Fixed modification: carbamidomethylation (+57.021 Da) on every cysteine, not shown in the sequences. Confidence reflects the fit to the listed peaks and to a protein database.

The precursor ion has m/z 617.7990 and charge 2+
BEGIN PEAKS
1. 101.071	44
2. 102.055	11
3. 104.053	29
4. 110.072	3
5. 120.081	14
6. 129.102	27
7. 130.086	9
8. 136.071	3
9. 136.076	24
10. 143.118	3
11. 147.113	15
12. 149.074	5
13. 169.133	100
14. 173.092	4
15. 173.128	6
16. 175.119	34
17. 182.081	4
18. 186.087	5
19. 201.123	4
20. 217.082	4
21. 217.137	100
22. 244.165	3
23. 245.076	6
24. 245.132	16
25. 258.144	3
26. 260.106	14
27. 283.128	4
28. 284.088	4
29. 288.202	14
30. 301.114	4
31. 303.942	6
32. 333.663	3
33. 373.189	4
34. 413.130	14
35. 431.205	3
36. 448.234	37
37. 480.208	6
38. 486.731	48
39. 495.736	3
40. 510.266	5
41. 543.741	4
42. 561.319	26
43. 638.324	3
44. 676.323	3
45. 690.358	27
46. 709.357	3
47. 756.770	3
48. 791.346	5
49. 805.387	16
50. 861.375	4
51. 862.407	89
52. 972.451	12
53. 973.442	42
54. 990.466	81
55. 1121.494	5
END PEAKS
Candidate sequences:
#1 LMQGDEICLR [firm]
Modifications: only the fixed ones | Calculated monoisotopic mass: 1233.5846 Da | Share of listed intensity explained: 69% | Bonds covered: 8 of 9 | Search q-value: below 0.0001 | Protein: Regulator of nonsense transcripts 1 (Upf1, Q9EPU0) | Location: 362-371 | Precursor neutral mass: 1233.583 Da | Order not shown by the fragments: L1-M2
Fragment ions:
BEGIN PEAKS
1. 101.071	44 <Q immonium>
2. 102.055	11 <E immonium>
3. 104.053	29 <M immonium>
4. 110.072	3 <none>
5. 120.081	14 <none>
6. 129.102	27 <none>
7. 130.086	9 <none>
8. 136.071	3 <none>
9. 136.076	24 <none>
10. 143.118	3 <none>
11. 147.113	15 <none>
12. 149.074	5 <none>
13. 169.133	100 <none>
14. 173.092	4 <none>
15. 173.128	6 <none>
16. 175.119	34 <y1>
17. 182.081	4 <none>
18. 186.087	5 <int QG>
19. 201.123	4 <none>
20. 217.082	4 <int DE-CO>
21. 217.137	100 <a2>
22. 244.165	3 <none>
23. 245.076	6 <int DE>
24. 245.132	16 <b2>
25. 258.144	3 <none>
26. 260.106	14 <int MQ>
27. 283.128	4 <none>
28. 284.088	4 <none>
29. 288.202	14 <y2>
30. 301.114	4 <int QGD>
31. 303.942	6 <none>
32. 333.663	3 <none>
33. 373.189	4 <b3>
34. 413.130	14 <none>
35. 431.205	3 <y3-NH3>
36. 448.234	37 <y3>
37. 480.208	6 <none>
38. 486.731	48 <y8-H2O 2+>
39. 495.736	3 <y8 2+>
40. 510.266	5 <none>
41. 543.741	4 <none>
42. 561.319	26 <y4>
43. 638.324	3 <none>
44. 676.323	3 <none>
45. 690.358	27 <y5>
46. 709.357	3 <none>
47. 756.770	3 <none>
48. 791.346	5 <none>
49. 805.387	16 <y6>
50. 861.375	4 <none>
51. 862.407	89 <y7>
52. 972.451	12 <y8-H2O>
53. 973.442	42 <y8-NH3>
54. 990.466	81 <y8>
55. 1121.494	5 <none>
END PEAKS

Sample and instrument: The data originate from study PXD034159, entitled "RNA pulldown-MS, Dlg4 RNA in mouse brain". The biological source of the sample is Mus musculus. Sample details: material: brain lysate; extract: RNA pulldown eluate (biotin elution). Digestion protease: trypsin. Instrument = Q Exactive HF.